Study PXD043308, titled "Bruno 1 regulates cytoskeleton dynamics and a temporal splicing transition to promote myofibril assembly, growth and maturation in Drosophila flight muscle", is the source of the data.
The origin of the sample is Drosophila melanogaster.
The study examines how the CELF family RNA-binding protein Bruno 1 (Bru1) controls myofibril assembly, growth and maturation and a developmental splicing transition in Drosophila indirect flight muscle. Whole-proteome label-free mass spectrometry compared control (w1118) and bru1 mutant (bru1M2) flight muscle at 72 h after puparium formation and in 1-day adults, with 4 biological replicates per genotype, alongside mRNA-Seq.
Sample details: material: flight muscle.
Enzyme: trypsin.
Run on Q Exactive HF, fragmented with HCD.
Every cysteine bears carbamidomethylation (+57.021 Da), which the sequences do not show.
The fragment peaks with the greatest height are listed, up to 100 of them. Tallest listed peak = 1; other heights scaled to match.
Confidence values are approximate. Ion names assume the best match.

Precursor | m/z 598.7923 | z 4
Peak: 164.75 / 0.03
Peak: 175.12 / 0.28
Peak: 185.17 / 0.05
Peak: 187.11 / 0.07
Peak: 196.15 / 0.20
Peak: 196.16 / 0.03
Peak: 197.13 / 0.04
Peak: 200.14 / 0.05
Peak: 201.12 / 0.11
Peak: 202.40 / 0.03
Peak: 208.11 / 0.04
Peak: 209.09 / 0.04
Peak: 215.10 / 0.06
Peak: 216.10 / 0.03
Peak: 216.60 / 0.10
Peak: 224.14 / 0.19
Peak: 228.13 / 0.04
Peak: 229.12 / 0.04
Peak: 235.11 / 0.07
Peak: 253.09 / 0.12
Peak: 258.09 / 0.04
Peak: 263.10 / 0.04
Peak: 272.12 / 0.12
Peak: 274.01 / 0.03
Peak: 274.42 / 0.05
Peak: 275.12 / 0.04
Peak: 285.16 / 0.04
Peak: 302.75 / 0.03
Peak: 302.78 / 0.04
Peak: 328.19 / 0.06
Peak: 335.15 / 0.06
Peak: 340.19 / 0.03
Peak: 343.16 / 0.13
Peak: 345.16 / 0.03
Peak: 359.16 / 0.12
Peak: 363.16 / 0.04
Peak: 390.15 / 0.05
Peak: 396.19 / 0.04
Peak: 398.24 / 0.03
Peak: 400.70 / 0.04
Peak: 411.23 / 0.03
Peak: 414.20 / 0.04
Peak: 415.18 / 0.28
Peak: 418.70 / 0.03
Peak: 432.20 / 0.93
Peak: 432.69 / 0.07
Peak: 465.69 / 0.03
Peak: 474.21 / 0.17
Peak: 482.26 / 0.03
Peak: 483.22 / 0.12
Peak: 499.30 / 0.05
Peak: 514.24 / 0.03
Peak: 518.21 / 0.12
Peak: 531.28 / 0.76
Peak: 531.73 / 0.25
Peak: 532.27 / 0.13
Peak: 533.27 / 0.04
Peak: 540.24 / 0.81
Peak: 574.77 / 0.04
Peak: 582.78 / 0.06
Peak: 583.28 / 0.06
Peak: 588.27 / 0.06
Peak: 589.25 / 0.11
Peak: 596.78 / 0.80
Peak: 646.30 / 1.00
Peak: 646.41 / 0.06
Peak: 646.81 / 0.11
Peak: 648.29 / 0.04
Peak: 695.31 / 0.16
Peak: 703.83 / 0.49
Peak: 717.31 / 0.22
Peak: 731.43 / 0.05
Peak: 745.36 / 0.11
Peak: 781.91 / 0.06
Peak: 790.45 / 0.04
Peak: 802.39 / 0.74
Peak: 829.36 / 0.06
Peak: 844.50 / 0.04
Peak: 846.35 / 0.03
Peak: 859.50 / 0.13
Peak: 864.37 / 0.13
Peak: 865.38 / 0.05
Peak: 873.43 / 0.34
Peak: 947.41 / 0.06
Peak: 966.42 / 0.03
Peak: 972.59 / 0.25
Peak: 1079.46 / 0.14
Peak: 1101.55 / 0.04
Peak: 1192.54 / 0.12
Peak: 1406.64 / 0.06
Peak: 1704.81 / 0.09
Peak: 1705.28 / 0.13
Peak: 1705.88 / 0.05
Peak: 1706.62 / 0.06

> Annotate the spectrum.
175.12 -> y1+ +R, 335.15 -> y2+ +C, 432.20 -> y3+ +P, 216.60 -> y3++, 531.28 -> y4+ +V, 646.30 -> y5+ +D, 745.36 -> y6+ +V, 802.39 -> y7+ +G, 873.43 -> y8+ +A, 1101.55 -> y10+ +DI, 253.09 -> b2+ +DH, 390.15 -> b3+ +H, 518.21 -> b4+ +Q, 589.25 -> b5+ +A, 717.31 -> b6+ +Q, 359.16 -> b6++, 864.37 -> b7+ +F, 432.69 -> b7++, 483.22 -> b8++ +T, 1079.46 -> b9+ +N, 540.24 -> b9++, 1192.54 -> b10+ +L, 596.78 -> b10++, 1406.64 -> b12+ +VD, 703.83 -> b12++, 415.18 -> y3-NH3+, 514.24 -> y4-NH3+, 846.35 -> b7-H2O+, 947.41 -> b8-H2O+, 474.21 -> b8-H2O++, 531.73 -> b9-NH3++, 588.27 -> b10-NH3++, 695.31 -> b12-NH3++, 187.11 -> internal VD-CO, 197.13 -> internal VP, 200.14 -> internal NL-CO, 201.12 -> internal DI-CO, 215.10 -> internal VD, 216.10 -> internal TN, 228.13 -> internal NL, 229.12 -> internal DI, 258.09 -> internal PC, 272.12 -> internal GVD, 328.19 -> internal LVD, 343.16 -> internal AGVD, 411.23 -> internal VDVP

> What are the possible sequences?
DHHQAQFTNLVDIAGVDVPCR
How sure: confident

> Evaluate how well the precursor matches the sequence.
m/z (calc) = 598.7920; error = +0.5 ppm.

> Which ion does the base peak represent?
m/z 646.30 is y5+: the last 5 residues (DVPCR), charge 1+.

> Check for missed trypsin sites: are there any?
Zero missed sites.